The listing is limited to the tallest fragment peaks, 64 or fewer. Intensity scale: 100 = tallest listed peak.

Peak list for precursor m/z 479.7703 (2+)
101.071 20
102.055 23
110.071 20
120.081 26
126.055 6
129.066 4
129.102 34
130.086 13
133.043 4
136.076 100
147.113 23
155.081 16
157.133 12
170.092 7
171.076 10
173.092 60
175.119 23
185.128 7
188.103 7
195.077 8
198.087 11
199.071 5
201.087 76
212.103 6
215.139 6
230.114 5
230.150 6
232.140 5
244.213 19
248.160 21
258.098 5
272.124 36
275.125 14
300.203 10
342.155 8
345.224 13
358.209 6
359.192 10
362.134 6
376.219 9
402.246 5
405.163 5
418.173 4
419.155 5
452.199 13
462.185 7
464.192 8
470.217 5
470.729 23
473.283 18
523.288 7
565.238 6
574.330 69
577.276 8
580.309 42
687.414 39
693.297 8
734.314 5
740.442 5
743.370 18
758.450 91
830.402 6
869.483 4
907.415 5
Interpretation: AEALTQAVR
Match confidence: 99%
Theoretical neutral mass: 957.5243 Da
Mass error: +1.8 ppm
Explained intensity: 43%
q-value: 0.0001
Protein: RuvB-like helicase (EHI_091070, C4M7P4)
Protein's organism: Entamoeba histolytica
Precursor neutral mass: 957.526 Da
Order not fixed by the main ion series: A1-E2, A7-V8
Fragment ions:
immonium Q 101.071
immonium E 102.055
a2 173.092
y1 175.119
b2 201.087
b3 272.124
y3 345.224
y4 473.283
y5 574.330
y6 687.414
y7-H2O 740.442
y7 758.450
y8-H2O 869.483
Probably co-isolated: QSYGFQTK (2+, m/z 479.74): y1 147.113, y2 248.160, y3 376.219, y4 523.288, y5 580.309, y6 743.370, y7 830.402

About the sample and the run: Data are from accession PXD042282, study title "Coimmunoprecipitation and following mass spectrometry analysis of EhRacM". Sample from Entamoeba histolytica HM-1:IMSS. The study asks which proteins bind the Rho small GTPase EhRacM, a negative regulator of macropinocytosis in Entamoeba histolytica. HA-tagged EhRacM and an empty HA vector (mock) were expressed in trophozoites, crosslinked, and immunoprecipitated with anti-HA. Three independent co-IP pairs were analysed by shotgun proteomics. The sample was digested using trypsin. The peptides were measured on Orbitrap Fusion Lumos.